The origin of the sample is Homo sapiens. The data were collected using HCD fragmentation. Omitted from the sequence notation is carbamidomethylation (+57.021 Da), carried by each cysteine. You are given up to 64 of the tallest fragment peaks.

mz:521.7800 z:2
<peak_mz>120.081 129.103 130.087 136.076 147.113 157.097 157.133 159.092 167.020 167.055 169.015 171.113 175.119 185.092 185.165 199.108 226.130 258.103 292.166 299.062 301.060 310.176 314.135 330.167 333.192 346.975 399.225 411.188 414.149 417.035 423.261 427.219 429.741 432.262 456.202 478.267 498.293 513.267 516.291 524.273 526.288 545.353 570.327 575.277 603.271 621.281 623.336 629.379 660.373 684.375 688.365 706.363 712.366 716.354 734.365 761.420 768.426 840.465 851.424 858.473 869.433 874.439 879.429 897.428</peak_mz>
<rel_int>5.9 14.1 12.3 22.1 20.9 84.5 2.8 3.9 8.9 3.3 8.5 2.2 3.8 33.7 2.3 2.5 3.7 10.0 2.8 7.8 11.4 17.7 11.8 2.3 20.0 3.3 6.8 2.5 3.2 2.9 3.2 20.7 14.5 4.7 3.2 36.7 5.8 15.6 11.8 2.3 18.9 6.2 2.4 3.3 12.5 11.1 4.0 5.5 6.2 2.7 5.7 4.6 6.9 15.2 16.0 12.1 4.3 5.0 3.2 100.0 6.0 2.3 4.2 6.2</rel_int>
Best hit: SPPTDLVWK [0.90]
PTMs: none
Molecular formula: C49H75N11O14
Calculated monoisotopic mass: 1041.5495 Da
Explained intensity: 63%
Measured neutral mass: 1041.545 Da
What each peak is: y1-H2O = 129.103 | y1-NH3 = 130.087 | y1 = 147.113 | a2 = 157.097 | immonium W = 159.092 | internal PT-CO = 171.113 | b2 = 185.092 | internal PT = 199.108 | internal PTD = 314.135 | internal TDL = 330.167 | y2 = 333.192 | internal PPTD = 411.188 | internal PTDL = 427.219 | y7++ = 429.741 | y3 = 432.262 | y8++ = 478.267 | precursor-NH3++ = 513.267 | internal PPTDL = 524.273 | internal PTDLV = 526.288 | y5 = 660.373 | internal PTDLVW = 712.366 | y6 = 761.420 | y7-H2O = 840.465 | y7 = 858.473